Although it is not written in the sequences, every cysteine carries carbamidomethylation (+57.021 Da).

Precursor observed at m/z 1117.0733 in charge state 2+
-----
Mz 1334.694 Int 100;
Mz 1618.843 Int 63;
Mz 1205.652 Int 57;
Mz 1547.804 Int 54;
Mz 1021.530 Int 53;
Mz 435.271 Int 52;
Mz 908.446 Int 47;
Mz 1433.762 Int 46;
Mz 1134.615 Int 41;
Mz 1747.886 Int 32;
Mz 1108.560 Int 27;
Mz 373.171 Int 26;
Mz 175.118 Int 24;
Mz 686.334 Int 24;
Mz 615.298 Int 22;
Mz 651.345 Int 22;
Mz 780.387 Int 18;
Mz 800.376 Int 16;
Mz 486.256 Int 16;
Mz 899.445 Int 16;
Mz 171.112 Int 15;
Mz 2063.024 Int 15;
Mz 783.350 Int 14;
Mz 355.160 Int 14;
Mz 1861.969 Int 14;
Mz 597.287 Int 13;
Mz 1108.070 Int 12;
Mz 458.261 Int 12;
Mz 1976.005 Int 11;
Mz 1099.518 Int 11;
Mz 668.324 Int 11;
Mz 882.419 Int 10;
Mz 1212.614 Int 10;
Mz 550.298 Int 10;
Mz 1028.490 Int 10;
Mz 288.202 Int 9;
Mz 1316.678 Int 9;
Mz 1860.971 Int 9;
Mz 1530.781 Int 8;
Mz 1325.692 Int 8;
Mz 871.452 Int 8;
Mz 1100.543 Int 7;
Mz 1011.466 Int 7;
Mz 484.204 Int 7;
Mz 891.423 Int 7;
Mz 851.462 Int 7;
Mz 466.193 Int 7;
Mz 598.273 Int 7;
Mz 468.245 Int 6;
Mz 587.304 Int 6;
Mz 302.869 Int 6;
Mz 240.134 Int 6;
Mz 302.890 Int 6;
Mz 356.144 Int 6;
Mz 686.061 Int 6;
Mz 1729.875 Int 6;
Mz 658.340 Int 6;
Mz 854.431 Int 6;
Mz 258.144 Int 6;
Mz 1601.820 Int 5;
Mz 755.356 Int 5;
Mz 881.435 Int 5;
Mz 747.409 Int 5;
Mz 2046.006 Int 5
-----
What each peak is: 175.118 is y1 +R; 288.202 is y2 +L; 435.271 is y3 +F; 550.298 is y4 +D; 651.345 is y5 +T; 780.387 is y6 +E; 908.446 is y7 +Q; 1021.530 is y8 +I; 1134.615 is y9 +L; 1205.652 is y10 +A; 1334.694 is y11 +E; 1433.762 is y12 +V; 1547.804 is y13 +N; 1618.843 is y14 +A; 1747.886 is y15 +E; 1860.971 is y16 +L; 1976.005 is y17 +D; 2063.024 is y18 +S; 171.112 is b1 +[Acetyl]-K; 258.144 is b2 +S; 373.171 is b3 +D; 486.256 is b4 +L; 615.298 is b5 +E; 686.334 is b6 +A; 800.376 is b7 +N; 899.445 is b8 +V; 1028.490 is b9 +E; 1099.518 is b10 +A; 1212.614 is b11 +L; 1325.692 is b12 +I; 891.423 is y7-NH3; 1316.678 is y11-H2O; 1530.781 is y13-NH3; 1601.820 is y14-NH3; 1729.875 is y15-H2O; 2046.006 is y18-NH3; 240.134 is b2-H2O; 355.160 is b3-H2O; 356.144 is b3-NH3; 468.245 is b4-H2O; 597.287 is b5-H2O; 598.273 is b5-NH3; 668.324 is b6-H2O; 783.350 is b7-NH3; 881.435 is b8-H2O; 882.419 is b8-NH3; 1011.466 is b9-NH3; 458.261 is a4; 587.304 is a5; 658.340 is a6; 871.452 is a8; 1108.070 is prec-H2O^2; 1108.560 is prec-NH3^2; 1861.969 is y16 M+1
Peptide candidates:
#1 [Acetyl]-KSDLEANVEALIQETDFLR | 0.90
Mods: acetylation on the N-terminus
Molecular formula: C97H157N25O35
Calculated mass: 2232.1274 Da
Precursor error: +2.1 ppm
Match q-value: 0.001
Measured neutral mass: 2232.132 Da
Order taken from the database: none

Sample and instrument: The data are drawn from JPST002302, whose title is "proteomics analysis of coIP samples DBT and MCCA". This sample is of Mus musculus origin. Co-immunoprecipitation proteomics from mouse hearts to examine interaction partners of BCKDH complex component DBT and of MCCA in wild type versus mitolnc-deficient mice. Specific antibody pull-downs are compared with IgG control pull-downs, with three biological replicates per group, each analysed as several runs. Recorded for this sample: treatment: anti-MCCA antibody pull-down. The peptides result from digestion with trypsin. Spectra were recorded on Q Exactive using HCD fragmentation.